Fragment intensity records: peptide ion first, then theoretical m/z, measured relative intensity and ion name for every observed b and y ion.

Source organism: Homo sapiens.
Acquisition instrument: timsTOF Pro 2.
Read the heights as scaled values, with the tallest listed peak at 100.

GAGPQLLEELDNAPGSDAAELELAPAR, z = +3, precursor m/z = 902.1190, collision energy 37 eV
343.209	19	y3
414.246	29	y4
524.283	28	b6
527.330	23	y5
637.367	22	b7
656.373	32	y6
698.857	100	y14++
734.376	56	y15++
766.409	47	b8
769.457	39	y7
848.910	3	y17++
895.452	37	b9
898.499	28	y8
969.536	50	y9
969.974	34	y19++
1034.495	36	y20++
1040.573	43	y10
1091.037	22	y21++
1123.563	29	b11
1155.600	27	y11
1237.606	18	b12
1299.654	71	y13
1308.643	40	b13

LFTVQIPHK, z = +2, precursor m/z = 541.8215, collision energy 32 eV
284.172	32	y2
381.224	36	y3
494.309	100	y4
622.367	40	y5
721.436	36	y6
822.483	97	y7
969.552	42	y8

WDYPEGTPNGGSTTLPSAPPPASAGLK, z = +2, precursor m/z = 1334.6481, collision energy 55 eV
740.430	46	y8
837.483	100	y9
849.341	34	b7
908.520	77	y10
1092.605	46	y12
1551.838	27	y17

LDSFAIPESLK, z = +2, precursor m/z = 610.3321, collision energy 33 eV
229.118	78	b2
347.229	12	y3
463.219	100	b4
534.256	33	b5
573.324	84	y5
647.340	19	b6
686.408	20	y6
757.445	67	y7
904.514	41	y8
991.546	52	y9
1106.573	31	y10

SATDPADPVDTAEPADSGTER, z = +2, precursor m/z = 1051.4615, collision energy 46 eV
462.231	100	y4
549.263	74	y5
658.268	47	b7
755.321	50	b8
832.380	93	y8
854.389	50	b9
961.422	52	y9
969.416	32	b10
1032.459	82	y10
1133.507	13	y11
1444.655	59	y14
1630.719	35	y16

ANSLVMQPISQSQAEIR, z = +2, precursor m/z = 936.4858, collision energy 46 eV
386.203	100	b4
485.272	70	b5
488.283	42	y4
616.312	34	b6
616.341	31	y5
703.373	33	y6
744.371	44	b7
831.432	83	y7
918.464	44	y8
1128.601	72	y10
1256.630	27	b12
1256.659	23	y11
1384.689	46	b13
1387.700	35	y12
1486.768	20	y13
1599.852	33	y14

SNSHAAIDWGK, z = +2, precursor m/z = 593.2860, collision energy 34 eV
202.082	55	b2
289.114	30	b3
390.214	48	y3
426.173	74	b4
497.210	68	b5
505.241	55	y4
568.247	57	b6
618.325	56	y5
681.331	36	b7
689.362	76	y6
760.399	63	y7
796.358	100	b8
897.458	59	y8
984.490	60	y9
1039.459	23	b10

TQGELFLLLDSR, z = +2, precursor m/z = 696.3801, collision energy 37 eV
377.178	50	y3
416.178	80	b4
490.262	54	y4
529.262	65	b5
603.346	100	y5
716.430	52	y6
863.499	94	y7
976.583	42	y8
1015.582	58	b9
1105.625	68	y9
1162.647	6	y10